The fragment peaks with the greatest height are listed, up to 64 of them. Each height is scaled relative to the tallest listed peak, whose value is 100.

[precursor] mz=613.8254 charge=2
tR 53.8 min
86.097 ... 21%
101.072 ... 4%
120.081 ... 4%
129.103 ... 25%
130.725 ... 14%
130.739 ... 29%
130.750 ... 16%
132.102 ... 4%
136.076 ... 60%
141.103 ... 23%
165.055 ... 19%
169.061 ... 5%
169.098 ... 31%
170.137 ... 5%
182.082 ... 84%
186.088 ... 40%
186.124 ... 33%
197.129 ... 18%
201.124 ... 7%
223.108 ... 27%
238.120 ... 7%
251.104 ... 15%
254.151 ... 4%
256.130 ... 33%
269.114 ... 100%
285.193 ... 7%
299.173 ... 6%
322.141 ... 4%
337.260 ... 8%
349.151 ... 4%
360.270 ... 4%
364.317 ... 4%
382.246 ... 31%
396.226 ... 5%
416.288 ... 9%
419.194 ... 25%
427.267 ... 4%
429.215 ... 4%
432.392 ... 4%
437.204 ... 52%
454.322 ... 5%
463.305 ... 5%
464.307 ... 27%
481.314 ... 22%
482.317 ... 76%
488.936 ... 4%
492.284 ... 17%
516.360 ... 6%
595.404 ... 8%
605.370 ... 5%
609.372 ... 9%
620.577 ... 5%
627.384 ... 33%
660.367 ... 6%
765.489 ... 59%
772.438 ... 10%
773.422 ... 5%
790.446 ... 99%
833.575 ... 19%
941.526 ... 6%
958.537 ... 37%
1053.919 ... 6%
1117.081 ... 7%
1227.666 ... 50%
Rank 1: GQIKTVYPASY
Match probability: 99%
Modified residues: none
Chemical formula: C57H87N13O17
Precursor error: +1.6 ppm
Share of listed intensity explained: 55%
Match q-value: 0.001
Protein match: DNA replication factor Cdt1 (CDT1, Q9H211)
Location: 237-247
Species: Homo sapiens
Peak annotations:
- 86.097: L/I immonium
- 101.072: Q immonium
- 136.076: Y immonium
- 141.103: PA-CO internal
- 169.061: b2-NH3
- 169.098: PA internal
- 182.082: y1
- 186.088: b2
- 201.124: TV internal
- 238.120: PAS-H2O internal
- 251.104: y2-H2O
- 256.130: PAS internal
- 269.114: y2
- 299.173: b3
- 322.141: y3-H2O
- 419.194: y4-H2O
- 427.267: b4
- 437.204: y4
- 492.284: KTVY internal
- 609.372: b6-H2O
- 627.384: b6
- 772.438: b7-H2O
- 773.422: b7-NH3
- 790.446: b7
- 958.537: b9

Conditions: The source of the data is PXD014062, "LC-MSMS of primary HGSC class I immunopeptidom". The sample analysed here came from Homo sapiens. Survey of the MHC class I immunopeptidome of primary high-grade serous ovarian cancer tumors to find tumor-specific antigens, including those from non-exonic and aberrantly expressed sequences. Each tumor was analysed separately, with some tumors injected twice; there are no treatment or control groups. Conditions of this sample: material: ovarian tumor tissue; clinical group: high-grade serous ovarian carcinoma; extract: MHC class I immunoprecipitated peptides (W6/32). Take into account that no protease digestion was applied to these peptides. For these measurements the instrument was Q Exactive HF.